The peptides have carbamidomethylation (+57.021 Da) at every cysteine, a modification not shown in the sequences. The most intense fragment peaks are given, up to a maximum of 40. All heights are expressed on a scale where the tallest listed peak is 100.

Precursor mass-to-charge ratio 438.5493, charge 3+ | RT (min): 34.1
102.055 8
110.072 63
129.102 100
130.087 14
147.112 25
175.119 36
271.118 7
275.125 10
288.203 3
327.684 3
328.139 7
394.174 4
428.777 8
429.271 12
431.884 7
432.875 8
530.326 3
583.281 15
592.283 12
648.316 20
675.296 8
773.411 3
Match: HHHENEELIR
Estimated confidence: 90%
Competing matches: HHHENEEIIR, 5%
These differ only by I and L, which have the same mass.
Elemental formula: C55H84N20O18
Explained intensity: 41%
Bond coverage: 6 of 9
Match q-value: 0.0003
Source protein: Hemerythrin-like domain-containing protein (PP_0536, Q88QF8)
Protein positions: 56-65
Protein's organism: Pseudomonas putida
Observed mass: 1312.626 Da
Explained peaks for the leading candidate:
102.055 8 imm. E
110.072 63 imm. H
129.102 100 none
130.087 14 none
147.112 25 none
175.119 36 y1
271.118 7 b4^2
275.125 10 b2
288.203 3 y2
327.684 3 none
328.139 7 b5^2
394.174 4 b3-18
428.777 8 none
429.271 12 none
431.884 7 none
432.875 8 precursor-17^3
530.326 3 y4
583.281 15 none
592.283 12 none
648.316 20 none
675.296 8 none
773.411 3 y6

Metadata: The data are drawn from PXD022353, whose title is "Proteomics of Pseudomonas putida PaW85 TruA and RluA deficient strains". This sample is of Pseudomonas putida KT2440 origin. Sample details: strain: PaW85 (KT2440 isogenic); material: whole cells; genotype: truA deletion; medium: M9 glucose + casamino acids; time: mid-log phase. Cleaved with trypsin. What were the spectra measured on? LTQ Orbitrap XL.